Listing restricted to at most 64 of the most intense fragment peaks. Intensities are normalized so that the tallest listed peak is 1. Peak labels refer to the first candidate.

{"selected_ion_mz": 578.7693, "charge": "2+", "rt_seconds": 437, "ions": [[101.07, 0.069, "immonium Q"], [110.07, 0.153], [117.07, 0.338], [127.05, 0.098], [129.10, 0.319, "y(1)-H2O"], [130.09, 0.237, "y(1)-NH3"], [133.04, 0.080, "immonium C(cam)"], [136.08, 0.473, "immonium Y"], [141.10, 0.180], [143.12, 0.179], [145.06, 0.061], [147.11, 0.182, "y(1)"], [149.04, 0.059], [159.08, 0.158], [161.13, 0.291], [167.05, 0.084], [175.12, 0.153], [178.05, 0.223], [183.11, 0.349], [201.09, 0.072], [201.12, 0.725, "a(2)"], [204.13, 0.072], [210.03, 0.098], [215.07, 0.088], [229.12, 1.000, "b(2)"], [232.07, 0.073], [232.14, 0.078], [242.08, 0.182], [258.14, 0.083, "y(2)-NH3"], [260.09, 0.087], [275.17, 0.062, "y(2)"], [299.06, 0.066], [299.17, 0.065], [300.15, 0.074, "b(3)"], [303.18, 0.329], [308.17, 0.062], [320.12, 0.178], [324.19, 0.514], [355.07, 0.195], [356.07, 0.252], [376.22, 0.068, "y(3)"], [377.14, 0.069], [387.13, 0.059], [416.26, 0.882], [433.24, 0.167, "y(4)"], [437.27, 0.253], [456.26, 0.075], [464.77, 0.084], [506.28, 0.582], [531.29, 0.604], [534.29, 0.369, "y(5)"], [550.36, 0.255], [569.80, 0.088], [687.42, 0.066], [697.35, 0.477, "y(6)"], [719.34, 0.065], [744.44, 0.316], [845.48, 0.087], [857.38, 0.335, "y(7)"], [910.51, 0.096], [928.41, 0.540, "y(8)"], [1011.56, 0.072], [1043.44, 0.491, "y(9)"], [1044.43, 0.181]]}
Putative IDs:
1. IDAC(cam)YTGTQK (almost certain, 99%)
Mods: carbamidomethylation on C4; Formula: C48H77N13O18S; Calculated mass: 1155.5230 Da; Bond coverage: 9 of 9; Taxon: Dictyostelium discoideum; Precursor neutral mass: 1155.524 Da; Residues the ladder does not order: none

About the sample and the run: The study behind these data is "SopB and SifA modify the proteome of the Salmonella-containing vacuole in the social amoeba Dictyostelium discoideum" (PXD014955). Species listed for the study: Dictyostelium discoideum and Salmonella enterica subsp. enterica serovar Typhimurium str. 14028S. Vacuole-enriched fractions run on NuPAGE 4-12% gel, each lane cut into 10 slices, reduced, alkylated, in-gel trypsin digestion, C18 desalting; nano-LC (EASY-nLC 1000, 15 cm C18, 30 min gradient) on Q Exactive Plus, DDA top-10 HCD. Experimental condition: fraction: gel slice 6. The proteins had been digested by trypsin. Spectra were acquired by HCD fragmentation.